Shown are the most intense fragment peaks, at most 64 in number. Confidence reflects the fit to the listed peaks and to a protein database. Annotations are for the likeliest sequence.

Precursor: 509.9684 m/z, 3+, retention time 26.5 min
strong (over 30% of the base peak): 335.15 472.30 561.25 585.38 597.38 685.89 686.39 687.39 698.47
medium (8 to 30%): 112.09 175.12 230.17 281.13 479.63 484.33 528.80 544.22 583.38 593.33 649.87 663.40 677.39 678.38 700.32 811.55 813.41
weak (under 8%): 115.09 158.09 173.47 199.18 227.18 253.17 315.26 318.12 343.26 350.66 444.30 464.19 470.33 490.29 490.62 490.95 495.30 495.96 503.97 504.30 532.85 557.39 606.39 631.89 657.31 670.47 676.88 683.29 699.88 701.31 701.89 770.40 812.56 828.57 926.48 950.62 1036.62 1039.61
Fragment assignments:
- R-17 immonium, 112.09
- y1-17, 158.09
- y1, 175.12
- internal LL-28, 199.18
- internal LL, 227.18
- whole tag, 230.17
- y4^2+, 281.13
- a1, 315.26
- y2-17, 318.12
- y2, 335.15
- b1, 343.26
- y5-17^2+, 350.66
- a2, 444.30
- y3, 464.19
- b2, 472.30
- b6^2+, 484.33
- parent-18^3+, 503.97
- parent-17^3+, 504.30
- y8^2+, 528.80
- b7^2+, 532.85
- y4-17, 544.22
- a3, 557.39
- y4, 561.25
- b3, 585.38
- y9^2+, 593.33
- b8^2+, 597.38
- a4, 670.47
- b9^2+, 677.39
- b4, 698.47
- y5-17, 700.32
- b5, 811.55
- y6-17, 813.41
- y7-17, 926.48
Assignment: (+229.16)-LELLIRPEC(+57.02)R
ID confidence: confident
Theoretical neutral mass: 1526.8806 Da; Precursor error: +1.8 ppm; Explained intensity: 59%; Bonds covered: 9 of 9; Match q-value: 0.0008; Measured neutral mass: 1526.883 Da; Residues whose order the peaks leave open: none

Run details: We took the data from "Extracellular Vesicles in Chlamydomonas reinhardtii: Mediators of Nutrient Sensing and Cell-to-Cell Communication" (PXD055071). Species: Chlamydomonas reinhardtii. Digested with trypsin. Spectra were recorded on Orbitrap Fusion using HCD fragmentation.